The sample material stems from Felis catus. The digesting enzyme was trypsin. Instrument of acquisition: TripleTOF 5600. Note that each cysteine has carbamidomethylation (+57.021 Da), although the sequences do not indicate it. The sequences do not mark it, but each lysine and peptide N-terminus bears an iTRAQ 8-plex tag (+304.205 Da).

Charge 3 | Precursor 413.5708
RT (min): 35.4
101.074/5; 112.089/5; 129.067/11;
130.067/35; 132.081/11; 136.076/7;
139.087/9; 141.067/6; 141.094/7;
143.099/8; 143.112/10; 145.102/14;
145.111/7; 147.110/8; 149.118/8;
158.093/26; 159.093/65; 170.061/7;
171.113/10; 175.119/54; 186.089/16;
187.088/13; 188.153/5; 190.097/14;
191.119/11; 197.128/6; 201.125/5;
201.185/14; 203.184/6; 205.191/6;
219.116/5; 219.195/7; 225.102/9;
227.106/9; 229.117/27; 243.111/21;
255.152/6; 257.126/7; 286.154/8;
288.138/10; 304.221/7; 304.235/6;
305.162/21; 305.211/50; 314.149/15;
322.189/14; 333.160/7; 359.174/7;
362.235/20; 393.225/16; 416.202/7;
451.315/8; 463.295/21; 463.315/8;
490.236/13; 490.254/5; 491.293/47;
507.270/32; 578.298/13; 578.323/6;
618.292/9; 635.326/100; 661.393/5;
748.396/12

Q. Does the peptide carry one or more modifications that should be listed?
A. No reportable modification.

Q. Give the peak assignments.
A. {"int. GA": 129.067, "y1-NH3": 158.093, "imm. W": 159.093, "int. LG": 171.113, "y1": 175.119, "int. AN": 186.089, "int. ANA": 257.126, "y2-NH3": 305.162, "cleaved tag": 305.211, "y2": 322.189, "y3": 393.225, "a1": 463.295, "y4-NH3": 490.236, "b1": 491.293, "y4": 507.270, "y5": 578.298, "y6-NH3": 618.292, "y6": 635.326, "b3": 661.393, "y7": 748.396}

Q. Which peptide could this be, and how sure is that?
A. {"WLGANAFR": 0.90}